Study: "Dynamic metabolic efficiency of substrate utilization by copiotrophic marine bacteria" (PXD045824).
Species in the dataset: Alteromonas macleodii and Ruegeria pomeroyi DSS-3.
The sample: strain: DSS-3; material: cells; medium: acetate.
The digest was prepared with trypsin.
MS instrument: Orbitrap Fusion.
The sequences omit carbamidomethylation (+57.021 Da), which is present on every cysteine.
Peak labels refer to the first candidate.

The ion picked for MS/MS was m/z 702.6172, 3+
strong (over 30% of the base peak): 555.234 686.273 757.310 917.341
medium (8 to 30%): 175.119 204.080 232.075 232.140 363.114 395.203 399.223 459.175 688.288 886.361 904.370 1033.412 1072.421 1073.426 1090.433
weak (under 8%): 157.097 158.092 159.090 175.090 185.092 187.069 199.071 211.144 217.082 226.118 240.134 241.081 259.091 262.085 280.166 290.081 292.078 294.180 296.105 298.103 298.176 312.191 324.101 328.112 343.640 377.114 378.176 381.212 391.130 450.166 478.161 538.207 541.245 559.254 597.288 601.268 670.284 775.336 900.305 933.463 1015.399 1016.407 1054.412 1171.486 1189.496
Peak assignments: a2 157.097 | y1-NH3 158.092 | y1 175.119 | b2 185.092 | internal-EG 187.069 | internal-ES-H2O 199.071 | internal-CA-CO 204.080 | internal-PL 211.144 | internal-ES 217.082 | internal-CA 232.075 | y2 232.140 | internal-EE-H2O 241.081 | internal-EE 259.091 | internal-TC 262.085 | b3-H2O 280.166 | internal-CE 290.081 | internal-MC 292.078 | internal-PLT-H2O 294.180 | internal-CY-CO 296.105 | b3 298.176 | internal-PLT 312.191 | internal-CY 324.101 | y5++ 343.640 | internal-CAM 363.114 | internal-CES 377.114 | y3-NH3 378.176 | b4-H2O 381.212 | internal-TCE 391.130 | y3 395.203 | b4 399.223 | y7++ 459.175 | internal-TCES 478.161 | y4-NH3 538.207 | b5-H2O 541.245 | y4 555.234 | b5 559.254 | internal-PLTCE 601.268 | b6-H2O 670.284 | y5 686.273 | y6 757.310 | b8-H2O 886.361 | b8 904.370 | y7 917.341 | b9-H2O 1015.399 | y8 1016.407 | b9 1033.412 | b10-H2O 1072.421 | y9 1073.426 | b10 1090.433 | b11-H2O 1171.486 | b11 1189.496
Top hit: SPLTCESEEGVCAMCYGR
Reliability: very strong
Chemical formula: C83H132N24O32S4 | Monoisotopic mass: 2104.8322 Da | Precursor mass error: -1.2 ppm | Matched intensity: 90% | Bond coverage: 14 of 17 | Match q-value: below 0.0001 | Protein match: DNA-directed RNA polymerase subunit beta' (rpoC, Q5LMQ6) | Species: Ruegeria pomeroyi